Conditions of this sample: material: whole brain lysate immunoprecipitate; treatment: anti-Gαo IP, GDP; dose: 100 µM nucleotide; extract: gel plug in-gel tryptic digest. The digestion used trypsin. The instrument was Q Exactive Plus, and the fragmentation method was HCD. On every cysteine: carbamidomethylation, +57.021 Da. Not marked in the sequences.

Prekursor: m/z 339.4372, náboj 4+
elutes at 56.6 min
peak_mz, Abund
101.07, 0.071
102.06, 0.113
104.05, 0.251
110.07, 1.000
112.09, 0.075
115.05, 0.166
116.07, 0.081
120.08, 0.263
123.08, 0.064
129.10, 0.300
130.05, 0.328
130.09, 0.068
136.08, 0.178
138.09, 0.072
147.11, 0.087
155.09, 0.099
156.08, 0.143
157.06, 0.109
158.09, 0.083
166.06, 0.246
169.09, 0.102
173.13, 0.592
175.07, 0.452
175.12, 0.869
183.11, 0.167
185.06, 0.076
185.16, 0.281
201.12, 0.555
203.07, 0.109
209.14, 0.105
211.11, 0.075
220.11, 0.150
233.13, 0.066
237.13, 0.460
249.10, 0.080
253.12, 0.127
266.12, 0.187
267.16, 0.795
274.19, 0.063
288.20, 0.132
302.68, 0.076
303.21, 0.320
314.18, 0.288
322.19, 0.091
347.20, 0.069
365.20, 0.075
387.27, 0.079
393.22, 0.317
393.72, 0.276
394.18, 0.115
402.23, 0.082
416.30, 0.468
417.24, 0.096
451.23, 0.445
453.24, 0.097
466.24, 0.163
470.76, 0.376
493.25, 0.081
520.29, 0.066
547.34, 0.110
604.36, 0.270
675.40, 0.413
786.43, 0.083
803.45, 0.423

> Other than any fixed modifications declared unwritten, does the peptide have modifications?
None.

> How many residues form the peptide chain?
It has 12 residues.

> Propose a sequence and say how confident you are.
DSIVHQAGMLKR (confidence 99%)

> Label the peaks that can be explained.
101.07 [Imm-Q], 104.05 [Imm-M], 110.07 [Imm-H], 112.09 [Imm-R-NH3], 158.09 [y_1-NH3], 173.13 [int. SI-CO], 175.07 [a_2], 175.12 [y_1], 183.11 [int. SI-H2O], 185.06 [b_2-H2O], 201.12 [int. SI], 203.07 [b_2], 209.14 [int. VH-CO], 237.13 [int. VH], 266.12 [int. HQ], 302.68 [y_5(2+)], 303.21 [y_2], 314.18 [y_8(3+)], 347.20 [y_9(3+)], 365.20 [int. VHQ], 393.72 [y_7-NH3(2+)], 402.23 [y_7(2+)], 416.30 [y_3], 470.76 [y_8(2+)], 520.29 [y_9(2+)], 547.34 [y_4], 604.36 [y_5], 675.40 [y_6], 786.43 [y_7-NH3], 803.45 [y_7]

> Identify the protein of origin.
Actin-related protein 2/3 complex subunit 2 (Arpc2, Q9CVB6), residues 107 to 118.

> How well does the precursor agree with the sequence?
Theoretical m/z 339.4370; mass error +0.7 ppm.

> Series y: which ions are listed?
y1, y2, y3, y4, y5, y6, y7, y8 and y9.